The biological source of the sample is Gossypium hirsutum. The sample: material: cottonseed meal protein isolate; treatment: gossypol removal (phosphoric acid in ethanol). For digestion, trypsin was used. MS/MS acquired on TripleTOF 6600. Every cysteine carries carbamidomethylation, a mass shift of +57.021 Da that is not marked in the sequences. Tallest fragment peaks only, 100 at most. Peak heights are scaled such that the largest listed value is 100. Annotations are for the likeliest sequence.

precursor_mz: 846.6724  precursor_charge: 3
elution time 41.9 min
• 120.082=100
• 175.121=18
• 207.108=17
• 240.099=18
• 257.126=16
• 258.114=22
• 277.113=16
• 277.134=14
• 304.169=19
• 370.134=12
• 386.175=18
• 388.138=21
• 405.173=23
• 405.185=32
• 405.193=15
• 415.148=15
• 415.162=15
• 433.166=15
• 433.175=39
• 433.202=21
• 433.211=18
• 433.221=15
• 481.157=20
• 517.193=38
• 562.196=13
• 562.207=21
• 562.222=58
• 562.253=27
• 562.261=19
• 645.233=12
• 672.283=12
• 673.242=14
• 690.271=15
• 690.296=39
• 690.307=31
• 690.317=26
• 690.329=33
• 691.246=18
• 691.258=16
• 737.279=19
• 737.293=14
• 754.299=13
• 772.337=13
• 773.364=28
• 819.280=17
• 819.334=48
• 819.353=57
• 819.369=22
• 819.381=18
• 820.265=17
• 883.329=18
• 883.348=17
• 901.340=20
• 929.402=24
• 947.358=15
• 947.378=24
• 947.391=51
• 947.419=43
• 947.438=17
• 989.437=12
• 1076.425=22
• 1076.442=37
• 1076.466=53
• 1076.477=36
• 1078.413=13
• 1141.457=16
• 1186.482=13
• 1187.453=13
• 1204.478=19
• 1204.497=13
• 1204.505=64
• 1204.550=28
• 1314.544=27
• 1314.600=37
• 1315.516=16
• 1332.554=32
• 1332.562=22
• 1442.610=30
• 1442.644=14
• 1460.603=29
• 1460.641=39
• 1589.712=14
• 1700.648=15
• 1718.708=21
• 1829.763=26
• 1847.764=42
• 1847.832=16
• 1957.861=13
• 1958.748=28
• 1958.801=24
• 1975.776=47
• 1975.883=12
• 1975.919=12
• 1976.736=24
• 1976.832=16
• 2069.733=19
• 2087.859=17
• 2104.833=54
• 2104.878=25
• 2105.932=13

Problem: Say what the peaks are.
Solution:
120.08  immonium F
1204.51  y9
819.35  y6
947.42  y7
1847.76  y14
1460.64  y11
433.18  b4
1076.44  y8
690.31  y5
1442.61  y11-18
1958.75  b16-18
562.25  y4
1314.54  y10-18
1829.76  y14-18
929.40  y7-18
1958.80  y15-18
1976.74  b16
1332.56  y10
1718.71  y13
433.20  y3
562.21  b5
388.14  int. EEE
175.12  y1
2087.86  y16-18
1315.52  y10-17
691.26  b6
1976.83  y15
415.16  b4-18
673.24  b6-18
1186.48  y9-18
672.28  y5-18

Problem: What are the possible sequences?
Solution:
  [Gln->pyro-Glu]-QSSFEEEEEQQQEQEQEEER [confident]

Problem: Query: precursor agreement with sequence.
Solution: The m/z calculates to 846.6723, so the error is +0.1 ppm.

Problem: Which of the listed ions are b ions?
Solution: b4, b5, b6 and b16.